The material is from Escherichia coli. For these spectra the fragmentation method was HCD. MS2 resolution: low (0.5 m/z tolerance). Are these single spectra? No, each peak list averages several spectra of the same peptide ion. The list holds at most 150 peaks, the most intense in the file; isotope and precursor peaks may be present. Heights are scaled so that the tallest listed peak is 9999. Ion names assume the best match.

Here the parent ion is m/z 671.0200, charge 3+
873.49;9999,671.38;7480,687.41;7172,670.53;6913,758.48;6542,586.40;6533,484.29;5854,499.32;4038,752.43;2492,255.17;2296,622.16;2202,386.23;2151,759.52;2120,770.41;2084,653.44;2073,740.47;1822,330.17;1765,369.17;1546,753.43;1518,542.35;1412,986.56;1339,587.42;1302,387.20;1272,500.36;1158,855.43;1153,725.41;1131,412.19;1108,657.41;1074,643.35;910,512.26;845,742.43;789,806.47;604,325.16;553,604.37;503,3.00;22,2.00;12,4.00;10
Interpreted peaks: 386.23: y3, 499.32: y4, 586.40: y5, 687.41: y6, 758.48: y7, 873.49: y8, 986.56: y9, 657.41: b7, 770.41: b8, 255.17: y2-NH3, 369.17: y3-NH3, 740.47: y7-H2O, 855.43: y8-H2O, 325.16: b4-H2O, 752.43: b8-H2O, 542.35: a6, 742.43: a8, 500.36: y4 13C, 587.42: y5 13C, 759.52: y7 13C
First choice: LN[Deamidated]GGQVSLPGTLDATSINPR, good, 90%
Chemical formula: C85H143N25O31
Bond coverage: 9 of 19
From protein: Protein AsmA (asmA, P28249)
Location: 380-399
Residues the ladder does not order: L1-S7, P9-T11, N18-R20